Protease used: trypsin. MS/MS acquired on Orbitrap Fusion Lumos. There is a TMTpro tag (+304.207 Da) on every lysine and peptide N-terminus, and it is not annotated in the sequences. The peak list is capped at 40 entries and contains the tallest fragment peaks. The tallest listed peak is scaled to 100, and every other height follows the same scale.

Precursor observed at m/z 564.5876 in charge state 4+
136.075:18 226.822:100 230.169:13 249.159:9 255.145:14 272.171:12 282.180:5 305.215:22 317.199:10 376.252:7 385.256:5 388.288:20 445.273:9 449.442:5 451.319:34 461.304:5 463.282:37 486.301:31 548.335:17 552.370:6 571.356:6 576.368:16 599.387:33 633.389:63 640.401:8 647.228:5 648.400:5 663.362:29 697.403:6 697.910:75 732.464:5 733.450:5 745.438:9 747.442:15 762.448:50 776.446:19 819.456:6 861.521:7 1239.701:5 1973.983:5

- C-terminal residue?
  Arginine, R.

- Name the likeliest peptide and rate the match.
    ASLGVDKDVYLTIPR - 99%

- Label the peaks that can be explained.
  immonium Y = 136.075 | y2-NH3 = 255.145 | y2 = 272.171 | whole tag = 305.215 | b1 = 376.252 | y3 = 385.256 | b2-H2O = 445.273 | b2 = 463.282 | y4 = 486.301 | int(DK) = 548.335 | b3 = 576.368 | y5 = 599.387 | b4 = 633.389 | b7^2 = 640.401 | int(DKD) = 663.362 | b8^2 = 697.910 | b5 = 732.464 | b9^2 = 747.442 | y6 = 762.448 | y7 = 861.521

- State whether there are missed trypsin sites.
  Missed cleavage count: 1; located after K7.

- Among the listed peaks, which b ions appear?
  b1, b2, b3, b4, b5, b7, b8 and b9.

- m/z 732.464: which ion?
  m/z 732.464 represents b5, namely the first 5 residues (ASLGV), charge 1+.